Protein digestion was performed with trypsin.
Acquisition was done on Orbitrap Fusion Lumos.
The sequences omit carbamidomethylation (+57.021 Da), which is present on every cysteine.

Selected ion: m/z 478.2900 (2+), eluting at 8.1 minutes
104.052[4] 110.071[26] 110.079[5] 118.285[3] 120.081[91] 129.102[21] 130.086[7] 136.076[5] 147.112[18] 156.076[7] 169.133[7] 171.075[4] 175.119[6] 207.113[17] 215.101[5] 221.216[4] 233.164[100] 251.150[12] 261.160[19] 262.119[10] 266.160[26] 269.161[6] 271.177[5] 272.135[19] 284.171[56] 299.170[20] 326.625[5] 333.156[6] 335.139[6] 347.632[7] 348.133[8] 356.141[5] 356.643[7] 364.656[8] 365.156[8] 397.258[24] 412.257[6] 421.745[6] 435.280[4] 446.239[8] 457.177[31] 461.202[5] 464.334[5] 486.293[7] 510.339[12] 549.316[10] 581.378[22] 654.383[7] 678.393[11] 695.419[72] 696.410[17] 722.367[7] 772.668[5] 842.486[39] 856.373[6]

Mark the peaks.
147.112 (y(1)+), 284.171 (y(2)+), 397.258 (y(3)+), 510.339 (y(4)+), 581.378 (y(5)+), 695.419 (y(6)+), 842.486 (y(7)+), 421.745 (y(7)++), 261.160 (b(2)+), 446.239 (b(4)+), 129.102 (y(1)-H2O+), 130.086 (y(1)-NH3+), 266.160 (y(2)-H2O+), 678.393 (y(6)-NH3+), 233.164 (a(2)+), 251.150 (IH internal), 262.119 (FN internal), 299.170 (NAI internal), 333.156 (FNA internal), 412.257 (NAII internal), 110.071 (imm(H)), 120.081 (imm(F))

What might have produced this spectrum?
LFNAIIHK [confident]

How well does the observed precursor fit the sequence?
+0.4 ppm, based on a calculated m/z of 478.2898.

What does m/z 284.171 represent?
The annotation at m/z 284.171 is y(2)+, which stands for the last 2 residues (HK), charge 1+.

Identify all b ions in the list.
b2 and b4.

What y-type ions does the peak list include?
y1, y2, y3, y4, y5, y6 and y7.